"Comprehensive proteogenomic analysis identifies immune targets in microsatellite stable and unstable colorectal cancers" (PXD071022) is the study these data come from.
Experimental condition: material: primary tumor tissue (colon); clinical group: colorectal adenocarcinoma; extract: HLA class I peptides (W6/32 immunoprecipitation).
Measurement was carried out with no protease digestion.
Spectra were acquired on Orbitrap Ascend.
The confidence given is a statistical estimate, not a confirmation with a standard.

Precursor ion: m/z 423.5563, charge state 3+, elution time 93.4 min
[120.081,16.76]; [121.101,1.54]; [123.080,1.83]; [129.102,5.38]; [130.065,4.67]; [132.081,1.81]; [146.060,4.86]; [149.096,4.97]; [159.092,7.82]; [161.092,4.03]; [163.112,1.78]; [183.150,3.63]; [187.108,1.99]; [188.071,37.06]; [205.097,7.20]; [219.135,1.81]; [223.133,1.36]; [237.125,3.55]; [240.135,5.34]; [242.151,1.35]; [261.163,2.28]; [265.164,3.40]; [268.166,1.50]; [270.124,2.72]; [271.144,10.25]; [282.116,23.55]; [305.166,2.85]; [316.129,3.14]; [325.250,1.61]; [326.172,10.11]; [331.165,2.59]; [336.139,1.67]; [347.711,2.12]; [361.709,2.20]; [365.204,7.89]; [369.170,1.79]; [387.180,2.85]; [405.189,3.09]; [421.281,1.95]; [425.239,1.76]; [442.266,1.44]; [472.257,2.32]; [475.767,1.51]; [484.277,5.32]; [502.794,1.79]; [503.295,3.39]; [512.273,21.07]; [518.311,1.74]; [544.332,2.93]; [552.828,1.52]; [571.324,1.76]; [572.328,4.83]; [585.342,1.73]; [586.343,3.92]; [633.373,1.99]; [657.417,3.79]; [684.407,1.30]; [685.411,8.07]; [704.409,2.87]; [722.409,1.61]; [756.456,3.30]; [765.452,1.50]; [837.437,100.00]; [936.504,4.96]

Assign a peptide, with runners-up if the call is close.
RAHFPLDVQW (prob. 0.99)

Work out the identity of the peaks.
205.097 = y1, 365.204 = b3, 512.273 = b4, 305.166 = b5++, 722.409 = b6, 361.709 = b6++, 837.437 = b7, 936.504 = b8, 316.129 = y2-NH3, 484.277 = a4, 326.172 = internal PLD, 425.239 = internal PLDV, 120.081 = Imm-F, 159.092 = Imm-W

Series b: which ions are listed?
b3, b4, b5, b6, b7 and b8.

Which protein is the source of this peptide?
Lysosomal alpha-glucosidase (GAA, P10253), residues 393 to 402.

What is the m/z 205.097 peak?
What appears at m/z 205.097 is y1, namely the last residue (W), charge 1+.